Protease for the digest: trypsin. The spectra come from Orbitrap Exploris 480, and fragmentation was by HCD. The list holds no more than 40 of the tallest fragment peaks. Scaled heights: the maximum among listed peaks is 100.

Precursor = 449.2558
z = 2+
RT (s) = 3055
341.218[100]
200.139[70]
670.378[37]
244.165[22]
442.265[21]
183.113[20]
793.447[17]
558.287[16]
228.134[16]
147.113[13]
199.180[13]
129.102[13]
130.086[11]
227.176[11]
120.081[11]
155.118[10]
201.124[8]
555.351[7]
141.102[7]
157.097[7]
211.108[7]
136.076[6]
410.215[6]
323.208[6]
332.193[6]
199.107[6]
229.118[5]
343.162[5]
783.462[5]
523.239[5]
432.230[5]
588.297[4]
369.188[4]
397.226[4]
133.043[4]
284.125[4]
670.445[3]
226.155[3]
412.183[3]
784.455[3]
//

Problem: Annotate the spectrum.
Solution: 147.113 y1 +K, 244.165 y2 +P, 341.218 y3 +P, 442.265 y4 +T, 555.351 y5 +I, 670.378 y6 +D, 783.462 y7 +L, 228.134 b2 +NL, 343.162 b3 +D, 129.102 y1-H2O, 130.086 y1-NH3, 226.155 y2-H2O, 323.208 y3-H2O, 211.108 b2-NH3, 200.139 a2, 199.107 int(TP), 201.124 int(LD-CO), 229.118 int(LD)

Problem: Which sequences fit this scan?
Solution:
* NLDITPPK (confidence 0.99)